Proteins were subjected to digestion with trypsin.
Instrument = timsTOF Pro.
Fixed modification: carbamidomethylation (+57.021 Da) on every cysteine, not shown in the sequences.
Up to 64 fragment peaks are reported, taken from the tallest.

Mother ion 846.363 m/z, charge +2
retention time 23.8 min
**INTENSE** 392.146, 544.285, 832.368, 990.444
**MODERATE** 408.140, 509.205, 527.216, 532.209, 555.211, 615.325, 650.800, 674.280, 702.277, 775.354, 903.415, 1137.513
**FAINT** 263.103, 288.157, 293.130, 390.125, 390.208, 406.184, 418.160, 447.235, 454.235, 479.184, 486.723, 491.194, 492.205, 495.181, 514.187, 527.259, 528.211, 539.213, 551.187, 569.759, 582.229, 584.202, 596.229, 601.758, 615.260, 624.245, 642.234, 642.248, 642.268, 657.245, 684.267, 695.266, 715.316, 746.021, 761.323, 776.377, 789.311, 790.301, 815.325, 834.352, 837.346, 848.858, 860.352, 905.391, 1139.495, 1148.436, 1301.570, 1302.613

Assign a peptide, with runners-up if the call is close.
* FDEYFSAGCAPGSQR 99%

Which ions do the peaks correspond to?
390.208 is y3, 447.235 is y4, 544.285 is y5, 615.325 is y6, 775.354 is y7, 832.368 is y8, 903.415 is y9, 990.444 is y10, 1137.513 is y11, 650.800 is y12++, 715.316 is y13++, 263.103 is b2, 392.146 is b3, 555.211 is b4, 702.277 is b5, 789.311 is b6, 860.352 is b7, 1148.436 is b10, 527.259 is y5-NH3, 486.723 is y10-H2O++, 642.268 is y12-NH3++, 684.267 is b5-H2O, 527.216 is a4, 674.280 is a5, 837.346 is precursor-H2O++, 408.140 is int. DEY

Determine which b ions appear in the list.
b2, b3, b4, b5, b6, b7 and b10.

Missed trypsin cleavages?
None present.